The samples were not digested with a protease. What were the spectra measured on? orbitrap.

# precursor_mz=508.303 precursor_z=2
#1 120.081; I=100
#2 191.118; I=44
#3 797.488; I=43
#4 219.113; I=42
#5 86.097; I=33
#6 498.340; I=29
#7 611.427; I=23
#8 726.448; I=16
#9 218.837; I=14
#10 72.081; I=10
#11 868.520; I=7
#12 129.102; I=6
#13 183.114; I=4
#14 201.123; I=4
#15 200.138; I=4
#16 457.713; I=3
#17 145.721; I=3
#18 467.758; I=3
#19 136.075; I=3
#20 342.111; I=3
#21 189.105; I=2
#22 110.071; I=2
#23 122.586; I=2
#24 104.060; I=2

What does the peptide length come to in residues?
Length: 9 residues.

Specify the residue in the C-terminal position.
Leucine or isoleucine, written L/I.

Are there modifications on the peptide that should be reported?
Negative.

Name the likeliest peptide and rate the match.
1. FAADIPRIL: 99%

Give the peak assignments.
y4 = 498.340, y5 = 611.427, y6 = 726.448, y7 = 797.488, y8 = 868.520, b2 = 219.113, a2 = 191.118, Imm-L/I = 86.097, Imm-F = 120.081

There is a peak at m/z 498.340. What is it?
The peak at m/z 498.340 is the ion y4, which here means the last 4 residues (PRIL), charge 1+.